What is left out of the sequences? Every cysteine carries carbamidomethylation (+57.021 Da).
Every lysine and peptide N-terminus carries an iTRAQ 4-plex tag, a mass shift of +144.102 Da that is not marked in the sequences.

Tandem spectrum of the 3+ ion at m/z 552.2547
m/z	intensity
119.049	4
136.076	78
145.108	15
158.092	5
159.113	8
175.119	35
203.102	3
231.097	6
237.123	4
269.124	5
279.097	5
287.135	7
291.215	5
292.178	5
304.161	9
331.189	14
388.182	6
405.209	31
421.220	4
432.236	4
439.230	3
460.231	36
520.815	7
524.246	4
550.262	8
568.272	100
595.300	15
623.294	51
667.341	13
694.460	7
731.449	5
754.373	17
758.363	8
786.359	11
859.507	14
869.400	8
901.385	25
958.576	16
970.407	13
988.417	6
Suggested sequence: WEYYDSVYTER
Probability: 0.99
PTMs: only the fixed ones
Molecular formula: C74[13C]3H103N16[15N]O24
Monoisotopic mass: 1653.7433 Da
Share of listed intensity explained: 85%
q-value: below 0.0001
Protein match: Dipeptidyl peptidase 4 (Dpp4, P28843)
Species: Mus musculus
Neutral mass: 1653.742 Da
Residues the ladder does not order: none
Annotation:
| m/z | ion |
|---|---|
| 136.076 | immonium Y |
| 145.108 | tag ion |
| 158.092 | y1-NH3 |
| 175.119 | y1 |
| 203.102 | int(TE-CO) |
| 231.097 | int(TE) |
| 279.097 | int(YD) |
| 287.135 | y2-NH3 |
| 304.161 | y2 |
| 331.189 | b1 |
| 388.182 | y3-NH3 |
| 405.209 | y3 |
| 432.236 | a2 |
| 460.231 | b2 |
| 550.262 | y4-H2O |
| 568.272 | y4 |
| 595.300 | a3 |
| 623.294 | b3 |
| 667.341 | y5 |
| 754.373 | y6 |
| 758.363 | a4 |
| 786.359 | b4 |
| 869.400 | y7 |
| 901.385 | b5 |
| 970.407 | b6-H2O |
| 988.417 | b6 |

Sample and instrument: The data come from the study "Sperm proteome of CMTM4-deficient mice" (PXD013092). The sample was sourced from Mus musculus. Conditions of this sample: material: sperm; itraq mix: Cmtm4 knockout and wild type. Digestion was done with trypsin. These spectra were measured on Q Exactive.